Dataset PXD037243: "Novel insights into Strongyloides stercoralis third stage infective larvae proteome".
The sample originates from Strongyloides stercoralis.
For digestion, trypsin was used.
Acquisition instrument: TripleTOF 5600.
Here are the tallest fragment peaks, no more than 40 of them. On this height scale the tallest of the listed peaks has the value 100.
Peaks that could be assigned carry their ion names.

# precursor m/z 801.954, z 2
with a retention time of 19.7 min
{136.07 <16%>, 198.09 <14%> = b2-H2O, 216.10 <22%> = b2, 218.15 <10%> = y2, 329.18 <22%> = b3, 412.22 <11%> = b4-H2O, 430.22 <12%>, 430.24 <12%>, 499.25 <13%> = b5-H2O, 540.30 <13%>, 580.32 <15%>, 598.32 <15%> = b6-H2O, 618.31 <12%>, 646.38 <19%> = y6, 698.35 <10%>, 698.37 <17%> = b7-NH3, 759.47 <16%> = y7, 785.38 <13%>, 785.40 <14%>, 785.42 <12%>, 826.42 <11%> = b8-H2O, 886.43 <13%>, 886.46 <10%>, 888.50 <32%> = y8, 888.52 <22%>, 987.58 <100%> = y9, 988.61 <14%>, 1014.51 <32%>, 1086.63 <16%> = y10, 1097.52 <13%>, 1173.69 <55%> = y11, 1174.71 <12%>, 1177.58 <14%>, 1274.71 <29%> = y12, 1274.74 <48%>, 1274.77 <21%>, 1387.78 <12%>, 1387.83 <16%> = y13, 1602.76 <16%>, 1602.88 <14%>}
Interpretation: NTLTSVVEISDLLAK
Estimated probability: 99%
Not ruled out: none close
PTMs: none
Molecular formula: C70H123N17O25
Matched intensity: 53%
Cleavages seen: 9 of 14
From protein: Voltage-dependent anion-selective channel (A0A0K0EJG1)
Protein positions: 80-94
Organism: Strongyloides stercoralis
Order not fixed by the main ion series: N1-T2, S10-L13, A14-K15